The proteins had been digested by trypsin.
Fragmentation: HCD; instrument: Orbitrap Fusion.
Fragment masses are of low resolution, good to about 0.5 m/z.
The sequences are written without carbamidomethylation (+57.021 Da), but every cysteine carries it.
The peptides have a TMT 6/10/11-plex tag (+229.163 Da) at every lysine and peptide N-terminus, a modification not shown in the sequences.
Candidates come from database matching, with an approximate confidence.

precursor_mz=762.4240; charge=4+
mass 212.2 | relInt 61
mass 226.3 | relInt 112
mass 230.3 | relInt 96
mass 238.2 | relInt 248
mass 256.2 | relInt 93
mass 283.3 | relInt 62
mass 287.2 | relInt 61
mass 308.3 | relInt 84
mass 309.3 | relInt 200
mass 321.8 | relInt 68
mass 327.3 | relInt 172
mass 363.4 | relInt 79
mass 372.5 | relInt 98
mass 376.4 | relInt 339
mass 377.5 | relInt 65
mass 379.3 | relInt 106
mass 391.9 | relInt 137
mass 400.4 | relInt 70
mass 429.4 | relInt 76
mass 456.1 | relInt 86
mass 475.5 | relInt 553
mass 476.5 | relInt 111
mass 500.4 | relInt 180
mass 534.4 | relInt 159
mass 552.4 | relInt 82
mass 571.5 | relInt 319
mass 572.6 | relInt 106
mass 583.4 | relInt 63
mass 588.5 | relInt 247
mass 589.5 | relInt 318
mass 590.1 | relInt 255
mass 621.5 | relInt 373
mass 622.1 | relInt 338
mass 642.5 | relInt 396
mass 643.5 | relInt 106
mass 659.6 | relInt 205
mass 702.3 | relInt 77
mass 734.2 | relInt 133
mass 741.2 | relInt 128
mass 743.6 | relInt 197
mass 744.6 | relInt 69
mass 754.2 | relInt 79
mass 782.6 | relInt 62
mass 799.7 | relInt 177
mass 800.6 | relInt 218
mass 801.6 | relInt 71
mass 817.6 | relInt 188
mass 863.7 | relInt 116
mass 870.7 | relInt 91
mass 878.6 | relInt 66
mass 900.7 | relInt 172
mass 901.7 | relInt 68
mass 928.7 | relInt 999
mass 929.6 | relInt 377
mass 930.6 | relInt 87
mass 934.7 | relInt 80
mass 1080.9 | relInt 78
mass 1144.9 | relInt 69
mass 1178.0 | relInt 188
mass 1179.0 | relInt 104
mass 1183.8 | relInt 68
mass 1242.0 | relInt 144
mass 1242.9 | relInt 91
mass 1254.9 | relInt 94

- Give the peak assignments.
  238.2: y2^2; 287.2: b1; 372.5: b7^2; 376.4: y1; 377.5: y1 iso1; 429.4: b3; 475.5: y2; 476.5: y2 iso1; 500.4: b4; 571.5: b5; 572.6: b5 iso1; 588.5: y3; 621.5: y10^2; 642.5: b6; 643.5: b6 iso1; 659.6: y4; 734.2: y13^2; 743.6: b7; 744.6: b7 iso1; 800.6: b8; 801.6: b8 iso1; 863.7: y6; 900.7: a9; 928.7: b9; 929.6: b9 iso1; 934.7: y7; 1144.9: y9; 1183.8: b12; 1242.0: y10; 1242.9: y10 iso1; 1254.9: b13

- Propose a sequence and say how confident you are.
  - GAAAAATGQPGTAPAGTPGAPPLAGM(ox)AIVK (prob. 99%)

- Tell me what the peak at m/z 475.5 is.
  That peak, m/z 475.5, is y2: the last 2 residues (VK), charge 1+.